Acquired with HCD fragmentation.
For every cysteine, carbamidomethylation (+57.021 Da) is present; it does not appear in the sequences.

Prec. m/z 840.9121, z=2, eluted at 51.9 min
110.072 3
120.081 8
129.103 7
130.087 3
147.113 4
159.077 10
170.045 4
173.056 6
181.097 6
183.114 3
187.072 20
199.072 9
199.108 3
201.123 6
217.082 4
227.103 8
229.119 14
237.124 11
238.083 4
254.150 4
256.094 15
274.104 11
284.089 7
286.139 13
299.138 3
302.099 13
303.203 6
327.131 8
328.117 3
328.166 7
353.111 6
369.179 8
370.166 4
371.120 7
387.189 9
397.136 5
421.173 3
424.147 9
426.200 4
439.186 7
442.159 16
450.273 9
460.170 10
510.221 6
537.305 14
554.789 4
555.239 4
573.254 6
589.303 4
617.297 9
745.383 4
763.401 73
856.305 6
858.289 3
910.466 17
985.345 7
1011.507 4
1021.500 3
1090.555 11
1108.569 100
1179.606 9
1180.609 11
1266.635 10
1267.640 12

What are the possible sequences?
LDGESAPTFPESFGVK
Est. probability: 99%

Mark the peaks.
y1	147.11
y3	303.20
y4	450.27
y5	537.31
y7	763.40
y8	910.47
y9	1011.51
y10	1108.57
y10++	554.79
y11	1179.61
y12	1266.64
b2	229.12
b3	286.14
b6	573.25
y1-H2O	129.10
y1-NH3	130.09
y7-H2O	745.38
y10-H2O	1090.56
b6-H2O	555.24
a2	201.12
internal SA	159.08
internal DG	173.06
internal PT-H2O	181.10
internal GE	187.07
internal ES-H2O	199.07
internal PT	199.11
internal ES	217.08
internal PE	227.10
internal GES-H2O	256.09
internal GES	274.10
internal DGE-H2O	284.09
internal DGE	302.10
internal ESFG	421.17
internal PESFGV	617.30
immonium F	120.08
y11 isotope	1180.61
y12 isotope	1267.64

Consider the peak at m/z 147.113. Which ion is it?
The peak at m/z 147.113 belongs to y1, i.e. the last residue (K), charge 1+.

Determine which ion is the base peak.
The peak at m/z 1108.569 is assigned to y10, which represents the last 10 residues (PTFPESFGVK), charge 1+.

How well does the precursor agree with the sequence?
From the calculated m/z, 840.9094, an error of +3.2 ppm follows.

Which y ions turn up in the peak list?
y1, y3, y4, y5, y7, y8, y9, y10, y11 and y12.